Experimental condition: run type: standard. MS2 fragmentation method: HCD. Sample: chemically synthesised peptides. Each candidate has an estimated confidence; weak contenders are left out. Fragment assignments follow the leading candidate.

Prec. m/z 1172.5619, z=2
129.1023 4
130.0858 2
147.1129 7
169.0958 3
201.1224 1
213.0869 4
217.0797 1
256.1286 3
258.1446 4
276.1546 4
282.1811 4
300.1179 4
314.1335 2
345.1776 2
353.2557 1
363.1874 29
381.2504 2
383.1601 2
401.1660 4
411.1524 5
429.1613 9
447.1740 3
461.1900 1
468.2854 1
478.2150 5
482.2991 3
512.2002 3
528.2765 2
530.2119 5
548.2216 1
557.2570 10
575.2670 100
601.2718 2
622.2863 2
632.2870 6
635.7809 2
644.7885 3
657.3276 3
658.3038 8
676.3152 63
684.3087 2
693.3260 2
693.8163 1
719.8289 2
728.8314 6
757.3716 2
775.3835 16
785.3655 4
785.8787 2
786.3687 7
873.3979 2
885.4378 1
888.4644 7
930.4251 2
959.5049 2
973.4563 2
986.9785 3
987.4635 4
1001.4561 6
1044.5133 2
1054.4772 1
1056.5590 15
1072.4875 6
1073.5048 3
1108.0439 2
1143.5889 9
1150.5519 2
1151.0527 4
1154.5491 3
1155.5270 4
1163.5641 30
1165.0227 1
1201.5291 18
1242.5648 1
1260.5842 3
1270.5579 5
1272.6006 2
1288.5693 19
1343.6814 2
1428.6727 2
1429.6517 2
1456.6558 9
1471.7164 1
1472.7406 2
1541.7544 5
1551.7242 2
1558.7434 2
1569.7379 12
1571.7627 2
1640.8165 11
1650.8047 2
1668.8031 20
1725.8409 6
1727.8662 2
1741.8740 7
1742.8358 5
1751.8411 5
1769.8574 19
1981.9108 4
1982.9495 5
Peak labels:
| m/z | ion |
|---|---|
| 147.1129 | y1 |
| 276.1546 | y2 |
| 363.1874 | y3 |
| 478.2150 | y4 |
| 575.2670 | y5 |
| 676.3152 | y6 |
| 775.3835 | y7 |
| 888.4644 | y8 |
| 959.5049 | y9 |
| 1056.5590 | y10 |
| 1143.5889 | y11 |
| 1343.6814 | y13 |
| 1471.7164 | y15 |
| 1558.7434 | y16 |
| 986.9785 | y19^2+ |
| 1108.0439 | y21^2+ |
| 528.2765 | b4 |
| 657.3276 | b5 |
| 786.3687 | b6 |
| 873.3979 | b7 |
| 930.4251 | b8 |
| 1001.4561 | b9 |
| 1072.4875 | b10 |
| 1201.5291 | b11 |
| 601.2718 | b11^2+ |
| 1288.5693 | b12 |
| 644.7885 | b12^2+ |
| 693.3260 | b13^2+ |
| 1456.6558 | b14 |
| 728.8314 | b14^2+ |
| 1569.7379 | b15 |
| 785.3655 | b15^2+ |
| 1668.8031 | b16 |
| 1769.8574 | b17 |
| 885.4378 | b17^2+ |
| 1981.9108 | b19 |
| 129.1023 | y1-H2O |
| 130.0858 | y1-NH3 |
| 258.1446 | y2-H2O |
| 345.1776 | y3-H2O |
| 461.1900 | y4-NH3 |
| 557.2570 | y5-H2O |
| 658.3038 | y6-H2O |
| 757.3716 | y7-H2O |
| 1541.7544 | y16-NH3 |
| 1054.4772 | b10-H2O |
| 1270.5579 | b12-H2O |
| 635.7809 | b12-H2O^2+ |
| 684.3087 | b13-H2O^2+ |
| 719.8289 | b14-H2O^2+ |
| 1551.7242 | b15-H2O |
| 1650.8047 | b16-H2O |
| 1751.8411 | b17-H2O |
| 973.4563 | a9 |
| 1640.8165 | a16 |
| 1163.5641 | p-H2O^2+ |
| 169.0958 | internal-PA |
| 201.1224 | internal-VT |
| 213.0869 | internal-PD |
| 256.1286 | internal-SPA |
| 282.1811 | internal-PAL |
| 300.1179 | internal-PDS |
| 314.1335 | internal-ESP |
| 381.2504 | internal-PALV |
| 401.1660 | internal-TPDS |
| 429.1613 | internal-PDSE |
| 482.2991 | internal-PALVT |
Leading candidate: ELEREESGAAESPALVTPDSEK
Match probability: 99%
Elemental formula: C97H158N26O41
Calculated monoisotopic mass: 2343.1078 Da
Error: +0.6 ppm
Intensity explained: 85%
Cleavages seen: 20 of 21